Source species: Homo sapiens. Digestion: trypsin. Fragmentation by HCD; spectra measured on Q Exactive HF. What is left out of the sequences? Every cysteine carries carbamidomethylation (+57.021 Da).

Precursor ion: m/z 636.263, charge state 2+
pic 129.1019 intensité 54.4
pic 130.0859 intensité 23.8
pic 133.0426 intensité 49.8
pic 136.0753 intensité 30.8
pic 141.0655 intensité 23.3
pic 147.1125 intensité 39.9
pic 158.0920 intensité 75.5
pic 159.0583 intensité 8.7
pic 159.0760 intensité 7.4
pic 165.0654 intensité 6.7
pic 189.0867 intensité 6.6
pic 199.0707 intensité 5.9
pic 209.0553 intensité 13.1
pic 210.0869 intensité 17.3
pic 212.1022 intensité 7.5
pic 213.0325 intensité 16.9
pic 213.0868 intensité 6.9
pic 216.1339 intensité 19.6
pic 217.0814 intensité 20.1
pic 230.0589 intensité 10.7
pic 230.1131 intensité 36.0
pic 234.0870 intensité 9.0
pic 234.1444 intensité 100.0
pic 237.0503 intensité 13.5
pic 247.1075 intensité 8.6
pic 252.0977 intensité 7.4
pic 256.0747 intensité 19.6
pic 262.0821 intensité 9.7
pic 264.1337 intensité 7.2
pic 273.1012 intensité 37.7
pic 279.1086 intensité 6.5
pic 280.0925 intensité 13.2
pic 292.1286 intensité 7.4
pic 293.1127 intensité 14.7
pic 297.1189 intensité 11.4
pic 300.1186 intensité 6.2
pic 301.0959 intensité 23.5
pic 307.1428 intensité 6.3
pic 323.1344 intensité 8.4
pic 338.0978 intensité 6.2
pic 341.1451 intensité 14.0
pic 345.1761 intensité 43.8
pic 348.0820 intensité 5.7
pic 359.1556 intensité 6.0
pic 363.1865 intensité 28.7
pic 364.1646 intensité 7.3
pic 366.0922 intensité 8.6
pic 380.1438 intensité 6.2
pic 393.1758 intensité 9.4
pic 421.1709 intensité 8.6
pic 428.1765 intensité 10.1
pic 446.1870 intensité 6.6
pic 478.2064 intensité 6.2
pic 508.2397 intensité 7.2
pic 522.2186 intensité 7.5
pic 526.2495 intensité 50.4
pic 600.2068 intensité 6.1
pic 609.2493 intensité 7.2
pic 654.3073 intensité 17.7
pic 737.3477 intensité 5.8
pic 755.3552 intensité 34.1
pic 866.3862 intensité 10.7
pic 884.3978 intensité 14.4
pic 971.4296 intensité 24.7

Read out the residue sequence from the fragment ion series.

The precursor's neutral mass is 1270.511 Da, given m/z 636.263 and charge 2+.

From a start of water plus a proton (19.018), the y ions read from the C-terminal end:
y1 147.1125: +128.0947 = K
y2 234.1444: +87.0319 = S
y3 363.1865: +129.0421 = E
y4 526.2495: +163.0630 = Y
y5 654.3073: +128.0578 = Q
y6 755.3552: +101.0479 = T
y7 884.3978: +129.0426 = E
y8 971.4296: +87.0318 = S
From: last y ion; to: whole peptide (MH+); difference: 300.09 = an unresolved gap

b ladder, read from the N-terminal end, beginning with a proton (1.007):
b1 141.0655: +140.0582 = N with the terminal +26.02
b2 301.0959: +160.0304 = C(+57.02)

Matched peptide: [+26.0157]-NCSETQYESK. Calculated mass: 1270.514 Da.

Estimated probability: 90%
Peak annotations:
129.1019,y1-H2O
130.0859,y1-NH3
133.0426,imm. C(cam)
136.0753,imm. Y
141.0655,b1
147.1125,y1
189.0867,int(SE-CO)
199.0707,int(SE-H2O)
212.1022,int(TQ-H2O)
216.1339,y2-H2O
217.0814,int(SE)
230.1131,int(TQ)
234.1444,y2
264.1337,int(QY-CO)
273.1012,a2
292.1286,int(QY)
293.1127,int(YE)
301.0959,b2
341.1451,int(ETQ-H2O)
345.1761,y3-H2O
359.1556,int(ETQ)
363.1865,y3
380.1438,int(YES)
393.1758,int(TQY)
421.1709,int(QYE)
446.1870,int(SETQ)
508.2397,y4-H2O
522.2186,int(ETQY)
526.2495,y4
600.2068,b5-H2O
654.3073,y5
737.3477,y6-H2O
755.3552,y6
866.3862,y7-H2O
884.3978,y7
971.4296,y8